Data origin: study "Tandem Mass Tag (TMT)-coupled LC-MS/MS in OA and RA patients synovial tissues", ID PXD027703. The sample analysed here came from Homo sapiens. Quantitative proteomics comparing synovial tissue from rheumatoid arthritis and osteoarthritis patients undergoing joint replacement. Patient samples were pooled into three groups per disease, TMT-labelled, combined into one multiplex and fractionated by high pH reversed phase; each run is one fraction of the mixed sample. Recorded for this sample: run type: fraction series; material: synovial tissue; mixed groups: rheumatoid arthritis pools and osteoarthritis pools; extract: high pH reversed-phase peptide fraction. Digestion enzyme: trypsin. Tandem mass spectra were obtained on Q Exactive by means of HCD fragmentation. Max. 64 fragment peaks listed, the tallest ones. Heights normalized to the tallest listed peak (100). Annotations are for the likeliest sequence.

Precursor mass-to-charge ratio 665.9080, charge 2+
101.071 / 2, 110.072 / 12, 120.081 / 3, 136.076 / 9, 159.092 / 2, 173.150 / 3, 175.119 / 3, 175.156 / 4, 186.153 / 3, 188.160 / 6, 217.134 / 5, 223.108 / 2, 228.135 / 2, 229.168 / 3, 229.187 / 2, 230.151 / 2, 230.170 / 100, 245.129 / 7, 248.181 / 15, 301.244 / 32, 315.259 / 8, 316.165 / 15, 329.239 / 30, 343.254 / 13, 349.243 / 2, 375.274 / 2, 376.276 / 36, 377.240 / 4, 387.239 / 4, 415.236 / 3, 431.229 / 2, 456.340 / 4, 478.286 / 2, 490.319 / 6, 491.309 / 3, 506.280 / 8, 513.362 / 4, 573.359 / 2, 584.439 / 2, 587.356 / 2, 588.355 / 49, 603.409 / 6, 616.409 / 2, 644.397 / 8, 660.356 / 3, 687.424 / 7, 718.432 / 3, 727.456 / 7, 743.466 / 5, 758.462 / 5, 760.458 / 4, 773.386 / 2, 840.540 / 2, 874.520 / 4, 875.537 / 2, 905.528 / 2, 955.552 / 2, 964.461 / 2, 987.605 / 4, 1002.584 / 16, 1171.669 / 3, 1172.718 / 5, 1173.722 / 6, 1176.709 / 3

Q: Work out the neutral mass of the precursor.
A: It is 1329.801 Da, since (m/z − 1.00728) × 2 gives that value.

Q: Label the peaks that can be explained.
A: 376.276 = y1 +K[+229.1629]; 588.355 = y3 +PD; 687.424 = y4 +V; 758.462 = y5 +A; 905.528 = y6 +F; 1002.584 = y7 +P; 329.239 = b1 +[+229.1629]-V; 573.359 = b3 +PF; 644.397 = b4 +A; 743.466 = b5 +V; 955.552 = b7 +PD; 301.244 = a1; 316.165 = int(PFA); 415.236 = int(PFAV); 120.081 = imm(F); 230.170 = tag ion

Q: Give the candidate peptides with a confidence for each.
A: [+229.1629]-VPFAVPDK[+229.1629]
Chance of being right: 99%
Likely also present: [+229.1629]-IIGVDINK[+229.1629] (2+), giving 456.340 = b2; 490.319 = y2; 513.362 = b3; 718.432 = y4; 727.456 = b5; 840.540 = b6; 874.520 = y6; 987.605 = y7